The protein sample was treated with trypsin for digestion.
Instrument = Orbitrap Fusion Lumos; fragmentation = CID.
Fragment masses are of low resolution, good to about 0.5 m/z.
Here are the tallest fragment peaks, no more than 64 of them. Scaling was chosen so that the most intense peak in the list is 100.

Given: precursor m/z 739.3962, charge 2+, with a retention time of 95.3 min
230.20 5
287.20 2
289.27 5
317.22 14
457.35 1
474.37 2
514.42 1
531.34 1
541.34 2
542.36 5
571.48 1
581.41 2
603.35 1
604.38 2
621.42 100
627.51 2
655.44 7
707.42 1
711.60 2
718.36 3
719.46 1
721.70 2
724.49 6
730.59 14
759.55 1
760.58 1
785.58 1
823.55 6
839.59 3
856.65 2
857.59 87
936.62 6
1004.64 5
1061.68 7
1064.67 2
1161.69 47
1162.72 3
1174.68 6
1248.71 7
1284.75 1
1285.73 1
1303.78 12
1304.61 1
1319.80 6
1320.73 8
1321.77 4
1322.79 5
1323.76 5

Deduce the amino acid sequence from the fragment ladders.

Precursor neutral mass is 1476.778 Da (m/z 739.3962, charge state 2+).

y series, C-terminal residue first, counted from water plus a proton (19.018):
y? 474.37: +455.35 = an open gap
y? 621.42: +147.05 = F
y? 823.55: +202.13 = a gap that may be A + M, or D + S, or T + T (this step gives no order)
y? 936.62: +113.07 = L/I
y? 1161.69: +225.07 = a gap that may be P + Q (this step gives no order)
Final y -> MH+: 316.10 = S with the terminal +229.16

b ladder (N-terminus first), start = proton (1.007):
b1 317.22: +316.21 = S with the terminal +229.16
b3 542.36: +225.14 = a gap that may be P + Q (this step gives no order)
b4 655.44: +113.08 = L/I
b6 857.59: +202.15 = a gap that may be A + M, or D + S, or T + T (this step gives no order)
b7 1004.64: +147.05 = F
b8 1061.68: +57.04 = G
b9 1174.68: +113.00 = L/I
b10 1303.78: +129.10 = E
Final b -> MH+ less water: 155.99 = R

Together the steps give (+229.16)-S<225.14>L<202.15>FGLER, with each open stretch written as its mass. Mass does not tell L from I, so L stands for either.

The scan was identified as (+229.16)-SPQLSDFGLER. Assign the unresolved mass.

PQ weighs 225.111, for the gap of 225.14.
SD weighs 202.059, for the gap of 202.15.
Total: 1476.778 Da calculated, 1476.778 Da from the precursor.

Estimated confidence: confident
Fragment annotation: y4 = 474.37, y5 = 621.42, y7 = 823.55, y8 = 936.62, y10 = 1161.69, y10^2+ = 581.41, b1 = 317.22, b3 = 542.36, b4 = 655.44, b6 = 857.59, b7 = 1004.64, b8 = 1061.68, b9 = 1174.68, b10 = 1303.78, y5-NH3 = 604.38, y6-H2O = 718.36, b5-H2O = 724.49, b6-H2O = 839.59, a1 = 289.27, a3 = 514.42, a4 = 627.51, p-H2O^2+ = 730.59, y10 iso1 = 1162.72, b10 iso1 = 1304.61